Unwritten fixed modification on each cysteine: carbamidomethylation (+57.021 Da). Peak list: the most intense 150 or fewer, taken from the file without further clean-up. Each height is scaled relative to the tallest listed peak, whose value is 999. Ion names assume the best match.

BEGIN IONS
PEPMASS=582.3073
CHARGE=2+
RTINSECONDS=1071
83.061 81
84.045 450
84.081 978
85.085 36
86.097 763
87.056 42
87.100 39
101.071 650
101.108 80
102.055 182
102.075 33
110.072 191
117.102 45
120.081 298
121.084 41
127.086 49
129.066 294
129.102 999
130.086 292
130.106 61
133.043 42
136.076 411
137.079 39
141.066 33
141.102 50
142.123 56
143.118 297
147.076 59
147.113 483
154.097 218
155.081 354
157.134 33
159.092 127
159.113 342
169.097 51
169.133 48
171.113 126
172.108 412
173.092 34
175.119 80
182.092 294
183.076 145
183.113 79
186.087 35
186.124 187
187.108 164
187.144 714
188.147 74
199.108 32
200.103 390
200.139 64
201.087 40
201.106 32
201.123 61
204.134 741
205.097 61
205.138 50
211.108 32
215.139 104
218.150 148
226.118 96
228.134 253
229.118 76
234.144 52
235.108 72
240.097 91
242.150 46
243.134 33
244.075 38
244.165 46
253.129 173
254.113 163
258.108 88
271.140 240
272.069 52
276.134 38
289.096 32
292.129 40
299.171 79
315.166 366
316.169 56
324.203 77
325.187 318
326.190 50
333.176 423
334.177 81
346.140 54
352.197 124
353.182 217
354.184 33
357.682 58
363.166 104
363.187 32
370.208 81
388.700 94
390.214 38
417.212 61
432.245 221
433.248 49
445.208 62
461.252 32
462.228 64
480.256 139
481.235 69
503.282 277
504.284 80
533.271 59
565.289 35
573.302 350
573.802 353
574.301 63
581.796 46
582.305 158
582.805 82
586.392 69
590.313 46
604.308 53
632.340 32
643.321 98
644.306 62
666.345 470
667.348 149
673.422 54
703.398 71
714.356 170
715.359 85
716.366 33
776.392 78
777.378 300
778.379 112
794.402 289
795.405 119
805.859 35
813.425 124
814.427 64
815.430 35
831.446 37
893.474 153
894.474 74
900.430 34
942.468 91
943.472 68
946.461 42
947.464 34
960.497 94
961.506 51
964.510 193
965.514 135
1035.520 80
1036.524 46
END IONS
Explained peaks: 84.05 (immonium E-H2O); 84.08 (immonium K-NH3); 85.09 (immonium K-NH3 M+1); 101.07 (a1); 101.11 (immonium K); 102.06 (immonium E); 102.08 (a1 M+1); 129.10 (y1-H2O); 130.09 (y1-NH3); 130.11 (y1-H2O M+1); 136.08 (immonium Y); 137.08 (immonium Y M+1); 143.12 (internal AV-CO); 147.11 (y1); 171.11 (internal AV); 172.11 (a2); 182.09 (b2-H2O); 183.08 (b2-NH3); 186.12 (y2-H2O); 187.11 (y2-NH3); 200.10 (b2); 200.14 (internal VQ-CO); 201.11 (b2 M+1); 201.12 (internal VE-CO); 204.13 (y2); 205.14 (y2 M+1); 211.11 (internal VE-H2O); 228.13 (internal VQ); 229.12 (internal VE); 235.11 (internal YA); 242.15 (internal AAV); 253.13 (b3-H2O); 254.11 (b3-NH3); 271.14 (b3); 292.13 (internal QY); 299.17 (internal AVQ); 315.17 (y3-H2O); 316.17 (y3-H2O M+1); 333.18 (y3); 334.18 (internal YAV); 352.20 (b4-H2O); 353.18 (b4-NH3); 354.18 (b4-NH3 M+1); 363.17 (internal QYA); 370.21 (b4); 388.70 (y7-H2O^2); 432.25 (y4); 433.25 (y4 M+1); 480.26 (b5-H2O); 481.24 (b5-NH3); 503.28 (y5); 504.28 (y5 M+1); 573.30 (parent-H2O^2); 573.80 (parent-H2O^2 M+1); 574.30 (parent-H2O^2 M+2); 582.31 (parent^2); 582.81 (parent^2 M+1); 643.32 (b6-H2O); 644.31 (b6-NH3); 666.35 (y6); 667.35 (y6 M+1); 714.36 (b7-H2O); 715.36 (b7-H2O M+1); 716.37 (b7-H2O M+2); 776.39 (y7-H2O); 777.38 (y7-NH3); 778.38 (y7-NH3 M+1); 794.40 (y7); 795.41 (y7 M+1); 813.43 (b8-H2O); 814.43 (b8-H2O M+1); 815.43 (b8-H2O M+2); 893.47 (y8); 894.47 (y8 M+1); 942.47 (b9-H2O); 943.47 (b9-H2O M+1); 964.51 (y9); 965.51 (y9 M+1)
Ranked matches: {"QAAVQYAVEGK": "99%"}
PTMs: none
Calculated mass: 1162.5982 Da
Matched intensity: 68%
Bonds covered: 9 of 10
Measured neutral mass: 1162.600 Da
Cleavage: one end was not made by the enzyme

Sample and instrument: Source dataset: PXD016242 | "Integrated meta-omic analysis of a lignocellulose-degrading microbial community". Sample details: organism: SEM1b microbial consortium (Ruminiclostridium thermocellum, Coprothermobacter proteolyticus, Methanothermobacter thermautotrophicus and others); material: cells from culture; medium: spruce cellulose medium; time: 23 h. Cleaved with trypsin. Mass spectrometer: Q Exactive. Fragmentation method: HCD.